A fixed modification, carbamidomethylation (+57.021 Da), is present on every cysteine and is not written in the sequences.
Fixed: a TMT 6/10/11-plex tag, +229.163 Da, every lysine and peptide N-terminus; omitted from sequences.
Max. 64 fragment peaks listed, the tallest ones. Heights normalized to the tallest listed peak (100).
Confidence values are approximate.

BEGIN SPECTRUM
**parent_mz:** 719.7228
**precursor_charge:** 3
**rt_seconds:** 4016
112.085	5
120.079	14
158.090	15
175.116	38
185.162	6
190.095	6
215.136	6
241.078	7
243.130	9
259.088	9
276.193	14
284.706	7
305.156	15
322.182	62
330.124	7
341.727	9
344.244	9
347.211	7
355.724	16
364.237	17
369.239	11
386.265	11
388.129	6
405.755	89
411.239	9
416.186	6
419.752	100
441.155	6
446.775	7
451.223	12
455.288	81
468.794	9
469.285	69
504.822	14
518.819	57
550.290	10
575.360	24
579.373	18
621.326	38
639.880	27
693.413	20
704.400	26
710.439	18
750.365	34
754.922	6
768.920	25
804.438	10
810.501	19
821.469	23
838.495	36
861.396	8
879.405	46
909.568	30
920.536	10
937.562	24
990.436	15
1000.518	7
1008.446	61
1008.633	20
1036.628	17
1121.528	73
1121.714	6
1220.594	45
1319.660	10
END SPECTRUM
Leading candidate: RPINQVVLEEEAVEFR (prob. 0.99)
PTMs: only the fixed ones
Elemental formula: C93[13C]4H158N25[15N]O29
Monoisotopic mass: 2156.1793 Da
Mass error: -15.1 ppm
Cleavages seen: 13 of 15
From protein: Roundabout homolog 2 (Robo2, Q7TPD3)
Position in protein: 230-245
Organism: Mus musculus
Precursor neutral mass: 2156.147 Da
Stretches of unproven order: P2-N4
Peak labels:
| m/z | ion |
|---|---|
| 175.12 | y1+ |
| 322.18 | y2+ |
| 451.22 | y3+ |
| 550.29 | y4+ |
| 621.33 | y5+ |
| 750.37 | y6+ |
| 879.41 | y7+ |
| 1008.45 | y8+ |
| 1121.53 | y9+ |
| 1220.59 | y10+ |
| 1319.66 | y11+ |
| 386.27 | b1+ |
| 710.44 | b4+ |
| 355.72 | b4++ |
| 838.50 | b5+ |
| 419.75 | b5++ |
| 937.56 | b6+ |
| 469.29 | b6++ |
| 1036.63 | b7+ |
| 518.82 | b7++ |
| 575.36 | b8++ |
| 639.88 | b9++ |
| 704.40 | b10++ |
| 768.92 | b11++ |
| 804.44 | b12++ |
| 158.09 | y1-NH3+ |
| 305.16 | y2-NH3+ |
| 861.40 | y7-H2O+ |
| 990.44 | y8-H2O+ |
| 579.37 | b3-NH3+ |
| 693.41 | b4-NH3+ |
| 347.21 | b4-NH3++ |
| 821.47 | b5-NH3+ |
| 411.24 | b5-NH3++ |
| 920.54 | b6-NH3+ |
| 810.50 | a5+ |
| 909.57 | a6+ |
| 1008.63 | a7+ |
| 215.14 | int LE-CO |
| 241.08 | int EE-H2O |
| 243.13 | int LE |
| 259.09 | int EE |
| 330.12 | int EEA |
| 388.13 | int EEE |
| 112.09 | R-NH3 immonium |
| 120.08 | F immonium |

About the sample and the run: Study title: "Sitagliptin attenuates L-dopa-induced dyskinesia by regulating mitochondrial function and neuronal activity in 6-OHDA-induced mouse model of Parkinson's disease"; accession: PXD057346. This sample is of Mus musculus origin. Sample conditions: run type: fraction series; material: striatum; mixed conditions: vehicle + L-dopa and sitagliptin + L-dopa; fraction: fraction 09. The sample was digested using trypsin. Acquisition details: instrument Orbitrap Exploris 240, fragmentation HCD.